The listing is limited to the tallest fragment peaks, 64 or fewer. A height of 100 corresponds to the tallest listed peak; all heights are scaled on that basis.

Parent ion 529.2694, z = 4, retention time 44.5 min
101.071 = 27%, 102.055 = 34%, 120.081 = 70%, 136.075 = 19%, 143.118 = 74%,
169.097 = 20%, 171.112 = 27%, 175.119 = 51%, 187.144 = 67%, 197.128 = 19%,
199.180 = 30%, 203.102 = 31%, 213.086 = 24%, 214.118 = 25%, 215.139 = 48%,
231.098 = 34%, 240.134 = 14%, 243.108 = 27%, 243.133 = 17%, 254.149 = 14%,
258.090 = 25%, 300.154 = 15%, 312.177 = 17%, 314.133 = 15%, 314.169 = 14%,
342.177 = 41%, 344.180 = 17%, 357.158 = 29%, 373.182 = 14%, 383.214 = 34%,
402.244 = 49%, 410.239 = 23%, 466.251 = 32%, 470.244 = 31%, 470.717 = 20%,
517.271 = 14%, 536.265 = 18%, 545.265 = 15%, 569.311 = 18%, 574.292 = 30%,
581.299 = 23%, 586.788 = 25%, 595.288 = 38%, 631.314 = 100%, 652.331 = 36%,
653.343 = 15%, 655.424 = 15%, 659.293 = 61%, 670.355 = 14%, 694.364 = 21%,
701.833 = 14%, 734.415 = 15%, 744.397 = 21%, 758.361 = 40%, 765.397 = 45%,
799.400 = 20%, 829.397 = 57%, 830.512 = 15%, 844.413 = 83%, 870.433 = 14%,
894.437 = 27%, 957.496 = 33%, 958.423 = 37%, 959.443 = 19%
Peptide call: VNQIGSLTETLEAVEM(ox)AHR
Est. probability: 0.99
Monoisotopic mass: 2113.0474 Da | Error: +0.5 ppm | Share of listed intensity explained: 34% | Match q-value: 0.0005 | Measured neutral mass: 2113.048 Da | Stretches of unproven order: V1-N2, I4-L7, T8-E9, L11-E12, E15-M16
Peak labels:
101.071 = 27% = immonium Q, 102.055 = 34% = immonium E, 120.081 = 70% = ?, 136.075 = 19% = ?, 143.118 = 74% = ?,
169.097 = 20% = ?, 171.112 = 27% = ?, 175.119 = 51% = y1, 187.144 = 67% = ?, 197.128 = 19% = ?,
199.180 = 30% = ?, 203.102 = 31% = ?, 213.086 = 24% = ?, 214.118 = 25% = b2, 215.139 = 48% = ?,
231.098 = 34% = ?, 240.134 = 14% = ?, 243.108 = 27% = ?, 243.133 = 17% = ?, 254.149 = 14% = ?,
258.090 = 25% = ?, 300.154 = 15% = internal EAV, 312.177 = 17% = y2, 314.133 = 15% = ?, 314.169 = 14% = internal LEA,
342.177 = 41% = b3, 344.180 = 17% = internal LTE, 357.158 = 29% = ?, 373.182 = 14% = ?, 383.214 = 34% = y3,
402.244 = 49% = ?, 410.239 = 23% = ?, 466.251 = 32% = y4-CH4SO, 470.244 = 31% = ?, 470.717 = 20% = y8-H2O(2+),
517.271 = 14% = ?, 536.265 = 18% = y9(2+), 545.265 = 15% = ?, 569.311 = 18% = ?, 574.292 = 30% = ?,
581.299 = 23% = b6-H2O, 586.788 = 25% = y10(2+), 595.288 = 38% = ?, 631.314 = 100% = ?, 652.331 = 36% = ?,
653.343 = 15% = ?, 655.424 = 15% = ?, 659.293 = 61% = y5, 670.355 = 14% = ?, 694.364 = 21% = y6-CH4SO,
701.833 = 14% = y12(2+), 734.415 = 15% = ?, 744.397 = 21% = ?, 758.361 = 40% = y6, 765.397 = 45% = y7-CH4SO,
799.400 = 20% = ?, 829.397 = 57% = y7, 830.512 = 15% = ?, 844.413 = 83% = ?, 870.433 = 14% = ?,
894.437 = 27% = y8-CH4SO, 957.496 = 33% = ?, 958.423 = 37% = ?, 959.443 = 19% = ?

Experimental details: Conditions of this sample: organism: Homo sapiens; material: ancient dental calculus; protein fraction: insoluble (GuHCl). The digest was prepared with trypsin.